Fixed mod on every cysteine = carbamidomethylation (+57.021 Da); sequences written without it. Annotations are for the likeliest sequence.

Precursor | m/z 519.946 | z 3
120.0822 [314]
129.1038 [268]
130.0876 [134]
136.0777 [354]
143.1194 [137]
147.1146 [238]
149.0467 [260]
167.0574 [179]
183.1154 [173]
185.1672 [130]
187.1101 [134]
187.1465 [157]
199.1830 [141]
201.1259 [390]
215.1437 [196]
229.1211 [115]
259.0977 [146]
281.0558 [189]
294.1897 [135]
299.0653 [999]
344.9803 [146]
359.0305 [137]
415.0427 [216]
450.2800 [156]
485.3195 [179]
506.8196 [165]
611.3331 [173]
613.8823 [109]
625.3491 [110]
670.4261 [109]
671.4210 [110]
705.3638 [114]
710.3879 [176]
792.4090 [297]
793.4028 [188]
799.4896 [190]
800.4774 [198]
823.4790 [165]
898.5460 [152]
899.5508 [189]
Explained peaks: Imm-Y = 136.0777; a2 = 201.1259; b2 = 229.1211; y5 = 611.3331; y6 = 710.3879; y7 = 823.4790
Match: EVNYTQLVDLHAR
Confidence: 65%
Other candidates: -

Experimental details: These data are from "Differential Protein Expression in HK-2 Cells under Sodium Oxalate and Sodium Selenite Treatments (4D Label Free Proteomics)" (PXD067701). The analysed material came from Homo sapiens. Enzymatic digestion was performed using trypsin. Fragmentation: HCD; instrument: Q Exactive.